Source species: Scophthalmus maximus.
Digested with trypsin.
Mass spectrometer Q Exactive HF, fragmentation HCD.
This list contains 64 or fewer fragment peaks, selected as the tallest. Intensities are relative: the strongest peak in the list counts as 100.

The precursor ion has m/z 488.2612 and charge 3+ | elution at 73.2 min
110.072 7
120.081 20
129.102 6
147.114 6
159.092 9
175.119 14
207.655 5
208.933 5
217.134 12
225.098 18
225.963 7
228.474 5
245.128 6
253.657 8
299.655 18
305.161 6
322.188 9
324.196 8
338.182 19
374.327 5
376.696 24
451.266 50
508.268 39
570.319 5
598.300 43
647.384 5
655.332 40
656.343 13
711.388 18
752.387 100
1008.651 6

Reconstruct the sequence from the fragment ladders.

Since the precursor at m/z 488.2612 has charge 3+, its neutral mass is 1461.762 Da.

y ladder from the C-terminus, baseline water + proton = 19.018:
y1 175.119: +156.101 = R
y2 322.188: +147.069 = F
y3 508.268: +186.080 = W
y4 655.332: +147.064 = F
y5 752.387: +97.055 = P
Remainder from the last y ion to MH+: 710.38 = an unresolved gap

Reading from the N-terminal end, the b series starts at a proton (1.007):
b2 225.098: +224.091 = possibly H + S
b3 338.182: +113.084 = L/I
b4 451.266: +113.084 = L/I
b5 598.300: +147.034 = M(+15.99)
b6 711.388: +113.088 = L/I

What the steps support is {224.091}LLM[+15.9949]LPFWFR; they leave the rest open. Mass does not tell L from I, so L stands for either.

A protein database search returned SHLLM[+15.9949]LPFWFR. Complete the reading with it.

224.091: SH, 224.091 by calculation
Whole peptide: calculated 1461.759 Da, measured 1461.762.

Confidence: 99%
Fragment annotation: 752.387 = y5, 451.266 = b4, 598.300 = b5, 655.332 = y4, 508.268 = y3, 376.696 = y5²⁺, 120.081 = immonium F, 338.182 = b3, 711.388 = b6, 225.098 = b2, 299.655 = b5²⁺, 175.119 = y1, 217.134 = b4-H2O²⁺, 322.188 = y2, 159.092 = immonium W, 110.072 = immonium H, 305.161 = y2-NH3, 245.128 = internal PF, 647.384 = b6-CH4SO